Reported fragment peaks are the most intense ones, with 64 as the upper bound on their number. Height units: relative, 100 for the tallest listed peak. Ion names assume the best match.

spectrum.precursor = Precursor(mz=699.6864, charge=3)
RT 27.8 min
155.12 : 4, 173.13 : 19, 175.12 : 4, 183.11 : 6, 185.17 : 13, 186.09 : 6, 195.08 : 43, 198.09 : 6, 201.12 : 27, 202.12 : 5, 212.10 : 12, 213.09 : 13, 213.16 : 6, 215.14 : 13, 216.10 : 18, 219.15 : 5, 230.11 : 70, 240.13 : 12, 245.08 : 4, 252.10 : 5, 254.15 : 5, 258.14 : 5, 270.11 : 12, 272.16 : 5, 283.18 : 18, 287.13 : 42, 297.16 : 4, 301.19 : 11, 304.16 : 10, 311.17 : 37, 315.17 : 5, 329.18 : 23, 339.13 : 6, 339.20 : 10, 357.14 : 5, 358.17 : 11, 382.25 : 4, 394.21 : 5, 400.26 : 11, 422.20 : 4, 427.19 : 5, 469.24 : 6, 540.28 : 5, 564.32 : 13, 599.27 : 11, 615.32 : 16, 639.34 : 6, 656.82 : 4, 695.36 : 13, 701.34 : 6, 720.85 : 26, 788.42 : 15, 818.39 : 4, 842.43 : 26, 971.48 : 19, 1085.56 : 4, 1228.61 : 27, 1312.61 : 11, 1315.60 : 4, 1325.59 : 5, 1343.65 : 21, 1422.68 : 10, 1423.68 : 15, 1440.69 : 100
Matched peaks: {"173.13": "internal-SI-CO", "183.11": "internal-SI-H2O", "185.17": "internal-IV-CO", "186.09": "internal-QG", "198.09": "internal-GAS-H2O", "201.12": "internal-SI", "202.12": "a(2)", "212.10": "b(2)-H2O", "213.09": "b(2)-NH3", "213.16": "internal-IV", "216.10": "internal-GAS", "230.11": "b(2)", "240.13": "internal-GSL-H2O", "254.15": "internal-ASI-H2O", "258.14": "internal-GSL", "270.11": "b(3)-NH3", "272.16": "internal-ASI", "287.13": "b(3)", "329.18": "internal-GASI", "357.14": "internal-PN[Deamidated]GS", "358.17": "b(4)", "427.19": "b(5)-H2O", "540.28": "b(6)-H2O", "564.32": "y(4)", "599.27": "internal-PN[Deamidated]GSLE", "639.34": "b(7)-H2O", "695.36": "y(5)", "720.85": "y(12)²⁺", "842.43": "y(6)", "971.48": "y(7)", "1228.61": "y(10)", "1343.65": "y(11)", "1422.68": "y(12)-H2O", "1423.68": "y(12)-H2O iso1", "1440.69": "y(12)"}
Leading candidate: TQGASIVPN[Deamidated]GSLEFMFNRK
Assignment confidence: fairly confident
Runners-up: n/a
Modified residues: deamidation on N9
Formula: C92H145N25O29S
Theoretical neutral mass: 2096.0361 Da
Precursor error: +0.6 ppm
Bond coverage: 10 of 18
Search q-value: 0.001
Protein: Probable transcriptional regulatory protein HP_0162 (HP_0162, O24970)
Organism: Helicobacter pylori
Measured neutral mass: 2096.037 Da
Stretches of unproven order: T1-Q2, S5-V7, G10-L12, F16-K19

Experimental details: Sample details: organism: Helicobacter pylori. Proteins were cut into peptides with trypsin.